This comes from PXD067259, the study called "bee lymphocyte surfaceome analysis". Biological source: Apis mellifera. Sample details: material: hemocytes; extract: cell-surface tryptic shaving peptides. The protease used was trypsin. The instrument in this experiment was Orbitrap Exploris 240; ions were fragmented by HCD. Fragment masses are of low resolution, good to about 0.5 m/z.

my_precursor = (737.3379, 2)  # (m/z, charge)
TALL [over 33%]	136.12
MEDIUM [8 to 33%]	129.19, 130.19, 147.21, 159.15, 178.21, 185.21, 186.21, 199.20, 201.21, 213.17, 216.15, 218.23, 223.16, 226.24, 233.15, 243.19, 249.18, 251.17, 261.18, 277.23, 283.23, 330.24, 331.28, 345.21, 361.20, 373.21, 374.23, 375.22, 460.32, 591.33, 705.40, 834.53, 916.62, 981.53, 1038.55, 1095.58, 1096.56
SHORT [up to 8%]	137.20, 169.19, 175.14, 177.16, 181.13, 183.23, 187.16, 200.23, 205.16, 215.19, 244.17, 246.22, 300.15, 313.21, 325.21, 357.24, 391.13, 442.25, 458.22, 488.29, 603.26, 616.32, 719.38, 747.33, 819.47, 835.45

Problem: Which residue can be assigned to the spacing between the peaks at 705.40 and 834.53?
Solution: The difference is 129.13, which corresponds to glutamate (E), residue mass 129.04.

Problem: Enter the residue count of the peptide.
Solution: 13 residues in total.

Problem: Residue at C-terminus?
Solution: It is lysine (K).

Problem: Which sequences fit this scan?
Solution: YSQGGFENMELAK
Confidence: secure

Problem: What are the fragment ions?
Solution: 147.21: y1; 218.23: y2; 331.28: y3; 460.32: y4; 591.33: y5; 705.40: y6; 834.53: y7; 981.53: y8; 1038.55: y9; 1095.58: y10; 251.17: b2; 129.19: y1-H2O; 201.21: y2-NH3; 313.21: y3-H2O; 442.25: y4-H2O; 233.15: b2-H2O; 361.20: b3-H2O; 223.16: a2; 835.45: y7+i; 1096.56: y10+i